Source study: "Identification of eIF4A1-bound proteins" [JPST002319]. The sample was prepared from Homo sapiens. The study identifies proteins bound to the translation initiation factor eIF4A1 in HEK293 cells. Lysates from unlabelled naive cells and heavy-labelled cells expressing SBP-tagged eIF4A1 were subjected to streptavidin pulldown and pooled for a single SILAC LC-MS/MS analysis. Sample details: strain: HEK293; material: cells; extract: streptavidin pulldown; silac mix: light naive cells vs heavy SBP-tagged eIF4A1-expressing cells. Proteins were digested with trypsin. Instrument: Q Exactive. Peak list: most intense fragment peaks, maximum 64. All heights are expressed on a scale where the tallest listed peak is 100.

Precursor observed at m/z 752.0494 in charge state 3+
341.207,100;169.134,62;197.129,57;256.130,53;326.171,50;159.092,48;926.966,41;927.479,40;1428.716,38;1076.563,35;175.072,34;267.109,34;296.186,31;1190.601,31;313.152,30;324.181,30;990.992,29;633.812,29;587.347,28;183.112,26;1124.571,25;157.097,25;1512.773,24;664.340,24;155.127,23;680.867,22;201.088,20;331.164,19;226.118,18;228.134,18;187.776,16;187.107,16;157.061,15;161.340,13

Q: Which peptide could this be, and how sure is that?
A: SSVGAPVEVTHNFQVDFVWK[Label:13C(6)15N(2)]
Confidence: 99%

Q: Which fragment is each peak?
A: 341.21 = y2, 169.13 = int. PV-CO, 197.13 = int. PV, 256.13 = b3-H2O, 326.17 = int. PVE, 159.09 = imm W, 926.97 = y15²⁺, 927.48 = b10, 1428.72 = y11, 1076.56 = y8, 175.07 = b2, 1190.60 = y9, 313.15 = b4-H2O, 324.18 = y2-NH3, 990.99 = y17²⁺, 587.35 = y4, 157.10 = int. VG, 664.34 = y10²⁺, 155.13 = y1, 331.16 = b4, 226.12 = int. GAP, 228.13 = int. QV, 187.11 = int. SV, 157.06 = b2-H2O

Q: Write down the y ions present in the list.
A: y1, y2, y4, y8, y9, y10, y11, y15 and y17.

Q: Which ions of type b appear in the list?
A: b2, b4 and b10.